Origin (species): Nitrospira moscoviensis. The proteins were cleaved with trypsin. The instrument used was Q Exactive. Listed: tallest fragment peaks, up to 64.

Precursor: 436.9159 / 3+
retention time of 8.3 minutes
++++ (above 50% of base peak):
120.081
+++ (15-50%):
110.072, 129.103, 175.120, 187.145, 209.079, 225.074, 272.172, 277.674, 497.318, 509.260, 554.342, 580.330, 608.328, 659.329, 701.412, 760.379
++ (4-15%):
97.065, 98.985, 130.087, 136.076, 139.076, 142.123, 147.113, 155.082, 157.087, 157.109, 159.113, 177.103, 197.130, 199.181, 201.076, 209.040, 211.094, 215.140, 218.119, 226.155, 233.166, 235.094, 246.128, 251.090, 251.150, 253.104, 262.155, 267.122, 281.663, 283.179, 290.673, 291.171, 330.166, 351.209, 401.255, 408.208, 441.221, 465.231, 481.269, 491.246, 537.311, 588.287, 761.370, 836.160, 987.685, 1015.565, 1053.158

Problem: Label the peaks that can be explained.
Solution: 120.081 (immonium F); 110.072 (immonium H); 175.120 (y1); 554.342 (y5); 509.260 (b5); 272.172 (y2); 701.412 (y6); 277.674 (y5++); 580.330 (a6); 497.318 (y4); 608.328 (b6); 351.209 (y6++); 226.155 (int PK); 491.246 (b5-H2O); 155.082 (int GP); 246.128 (b5-H2O++); 537.311 (y5-NH3); 139.076 (b2-NH3++); 1015.565 (y10); 283.179 (int GPK); 408.208 (b4); 157.109 (y1-H2O)

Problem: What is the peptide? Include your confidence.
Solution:
1) RHGGTVFGPKPR (almost certain, 99%)

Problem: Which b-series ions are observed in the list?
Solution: b4, b5 and b6.

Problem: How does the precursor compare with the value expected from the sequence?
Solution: The calculated m/z is 436.9143, so the error is +3.6 ppm.